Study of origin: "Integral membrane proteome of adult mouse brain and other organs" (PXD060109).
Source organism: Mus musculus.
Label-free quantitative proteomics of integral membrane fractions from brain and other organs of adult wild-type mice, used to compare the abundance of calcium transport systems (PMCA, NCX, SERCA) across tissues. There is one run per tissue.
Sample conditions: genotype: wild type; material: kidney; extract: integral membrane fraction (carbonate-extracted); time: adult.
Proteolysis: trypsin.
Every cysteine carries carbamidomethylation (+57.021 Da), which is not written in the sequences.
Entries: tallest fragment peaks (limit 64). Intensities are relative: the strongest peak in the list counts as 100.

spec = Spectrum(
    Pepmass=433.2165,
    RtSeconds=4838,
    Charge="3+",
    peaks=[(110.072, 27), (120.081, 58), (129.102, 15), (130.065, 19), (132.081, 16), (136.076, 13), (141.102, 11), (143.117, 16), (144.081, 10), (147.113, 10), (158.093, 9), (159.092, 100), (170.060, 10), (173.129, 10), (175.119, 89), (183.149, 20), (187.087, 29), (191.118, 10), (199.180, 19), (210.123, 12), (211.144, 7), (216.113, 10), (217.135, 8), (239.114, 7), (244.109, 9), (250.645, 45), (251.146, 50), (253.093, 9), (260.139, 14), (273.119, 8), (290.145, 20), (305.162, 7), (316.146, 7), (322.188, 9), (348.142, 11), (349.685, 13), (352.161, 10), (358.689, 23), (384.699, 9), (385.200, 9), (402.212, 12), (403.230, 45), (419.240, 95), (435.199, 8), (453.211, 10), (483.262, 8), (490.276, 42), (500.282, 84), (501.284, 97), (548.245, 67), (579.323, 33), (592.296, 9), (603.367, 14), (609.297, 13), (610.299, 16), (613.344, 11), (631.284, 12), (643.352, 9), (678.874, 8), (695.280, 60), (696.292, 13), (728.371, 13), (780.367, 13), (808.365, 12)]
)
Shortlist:
- RFEDM(+15.99)IAPFR | 0.99
Chemical formula: C58H88N16O16S
Monoisotopic mass: 1296.6285 Da
Explained intensity: 35%
Backbone bonds with an ion: 6 of 9
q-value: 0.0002
Protein: Solute carrier family 12 member 3 (Slc12a3, P59158)
Species: Mus musculus
Observed mass: 1296.628 Da
Labelled peaks:
* 120.081 = imm(F)
* 144.081 = b2-NH3++
* 158.093 = y1-NH3
* 175.119 = y1
* 210.123 = y3++
* 305.162 = y2-NH3
* 322.188 = y2
* 348.142 = b5++
* 402.212 = y3-NH3
* 419.240 = y3
* 490.276 = y4
* 548.245 = b4
* 631.284 = b5-CH4SO
* 695.280 = b5
* 780.367 = a6
* 808.365 = b6